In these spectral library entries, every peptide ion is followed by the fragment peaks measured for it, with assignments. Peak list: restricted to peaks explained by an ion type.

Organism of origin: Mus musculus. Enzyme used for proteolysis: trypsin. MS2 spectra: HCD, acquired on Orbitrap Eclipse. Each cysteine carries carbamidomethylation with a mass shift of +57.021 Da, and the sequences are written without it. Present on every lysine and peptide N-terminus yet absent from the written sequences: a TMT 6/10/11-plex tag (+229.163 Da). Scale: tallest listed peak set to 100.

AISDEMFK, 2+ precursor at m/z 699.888
120.081 -> I=7 (imm F)
230.170 -> I=100 (tag ion)
273.212 -> I=18 (a1)
301.207 -> I=33 (b1)
376.275 -> I=41 (y1)
386.296 -> I=8 (a2)
414.291 -> I=12 (b2)
473.328 -> I=5 (a3)
501.323 -> I=4 (b3)
523.344 -> I=12 (y2)
616.350 -> I=26 (b4)
654.384 -> I=9 (y3)
717.398 -> I=5 (a5)
745.392 -> I=19 (b5)
783.426 -> I=11 (y4)
848.437 -> I=4 (a6)
876.433 -> I=12 (b6)
898.452 -> I=3 (y5)
985.484 -> I=11 (y6)
995.504 -> I=3 (a7)
1023.500 -> I=6 (b7)
1098.568 -> I=6 (y7)
Certainty: 99%

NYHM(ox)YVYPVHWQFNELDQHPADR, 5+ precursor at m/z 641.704
110.071 -> I=100 (imm H)
120.081 -> I=8 (imm F)
136.076 -> I=20 (imm Y)
159.092 -> I=19 (imm W)
175.119 -> I=29 (y1)
230.170 -> I=22 (tag ion)
244.093 -> I=5 (NE internal)
284.124 -> I=4 (PAD internal)
296.151 -> I=5 (HW-CO internal)
315.145 -> I=4 (WQ internal)
322.671 -> I=33 (b3(2+))
324.146 -> I=6 (HW internal)
334.187 -> I=6 (PVH internal)
344.213 -> I=20 (b1)
361.183 -> I=7 (y3)
396.189 -> I=32 (b4(2+))
441.209 -> I=11 (y4-NH3)
458.236 -> I=93 (y4)
477.721 -> I=20 (b5(2+))
479.281 -> I=17 (a2)
507.276 -> I=42 (b2)
527.255 -> I=15 (b6(2+))
595.294 -> I=14 (y5)
608.787 -> I=7 (b7(2+))
616.340 -> I=8 (a3)
644.335 -> I=18 (b3)
706.327 -> I=8 (y6-NH3)
723.353 -> I=11 (y6)
727.372 -> I=6 (b4-CH4SO)
838.380 -> I=9 (y7)
951.463 -> I=4 (y8)
989.503 -> I=5 (b6-CH4SO)
1152.565 -> I=4 (b7-CH4SO)
1216.564 -> I=4 (b7)
1341.615 -> I=4 (y11)
Certainty: 99%

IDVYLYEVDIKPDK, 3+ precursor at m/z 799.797
136.076 -> I=16 (imm Y)
230.170 -> I=100 (tag ion)
315.259 -> I=12 (a1)
343.254 -> I=14 (b1)
376.275 -> I=40 (y1)
458.281 -> I=43 (b2)
529.852 -> I=12 (y5(2+))
557.349 -> I=17 (b3)
588.355 -> I=31 (y3)
720.412 -> I=18 (b4)
833.496 -> I=14 (b5)
996.560 -> I=5 (b6)
1125.602 -> I=7 (b7)
1339.695 -> I=8 (b9)
Certainty: 99%